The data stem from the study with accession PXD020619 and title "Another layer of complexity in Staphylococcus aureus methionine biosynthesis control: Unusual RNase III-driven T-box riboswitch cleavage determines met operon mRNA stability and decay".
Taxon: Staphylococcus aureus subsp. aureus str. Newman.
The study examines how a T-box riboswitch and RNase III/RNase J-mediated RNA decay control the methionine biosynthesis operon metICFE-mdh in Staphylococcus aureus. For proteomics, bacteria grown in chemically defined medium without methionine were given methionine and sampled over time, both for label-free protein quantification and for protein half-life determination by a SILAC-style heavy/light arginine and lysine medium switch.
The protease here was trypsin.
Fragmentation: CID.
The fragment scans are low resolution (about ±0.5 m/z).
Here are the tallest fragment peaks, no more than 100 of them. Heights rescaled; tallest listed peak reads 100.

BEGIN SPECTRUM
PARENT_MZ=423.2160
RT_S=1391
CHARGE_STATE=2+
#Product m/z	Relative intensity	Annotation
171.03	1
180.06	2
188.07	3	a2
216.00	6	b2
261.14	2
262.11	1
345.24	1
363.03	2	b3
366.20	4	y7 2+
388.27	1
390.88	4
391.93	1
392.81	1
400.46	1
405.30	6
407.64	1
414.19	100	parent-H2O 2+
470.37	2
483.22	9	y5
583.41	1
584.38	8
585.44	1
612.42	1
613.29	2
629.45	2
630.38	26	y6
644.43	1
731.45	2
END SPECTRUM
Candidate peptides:
* NTFGEAAK[Label:13C(6)15N(2)] [60%]